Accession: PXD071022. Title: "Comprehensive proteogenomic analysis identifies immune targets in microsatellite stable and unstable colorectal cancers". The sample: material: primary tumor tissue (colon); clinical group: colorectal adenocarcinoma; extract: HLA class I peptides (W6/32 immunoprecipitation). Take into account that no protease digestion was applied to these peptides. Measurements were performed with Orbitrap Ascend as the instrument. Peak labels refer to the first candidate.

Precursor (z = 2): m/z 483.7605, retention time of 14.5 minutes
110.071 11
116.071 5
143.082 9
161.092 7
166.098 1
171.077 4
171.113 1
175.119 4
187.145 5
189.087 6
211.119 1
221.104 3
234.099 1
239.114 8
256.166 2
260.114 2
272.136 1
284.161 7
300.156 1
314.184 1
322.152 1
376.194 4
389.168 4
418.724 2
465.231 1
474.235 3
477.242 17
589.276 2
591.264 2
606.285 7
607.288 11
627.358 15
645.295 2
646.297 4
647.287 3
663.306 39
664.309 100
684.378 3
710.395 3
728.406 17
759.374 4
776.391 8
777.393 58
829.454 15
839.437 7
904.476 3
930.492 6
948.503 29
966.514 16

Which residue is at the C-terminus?
Arginine, R.

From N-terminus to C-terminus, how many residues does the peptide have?
A total of 9 residues.

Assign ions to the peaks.
728.41 = y7 | 966.51 = parent | 829.45 = y8 | 627.36 = y6 | 110.07 = immonium H | 239.11 = b2 | 175.12 = y1 | 710.40 = y7-H2O | 221.10 = b2-H2O | 322.15 = b3-H2O | 211.12 = a2 | 314.18 = y6++

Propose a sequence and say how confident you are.
- HTTPIGNAR [confident]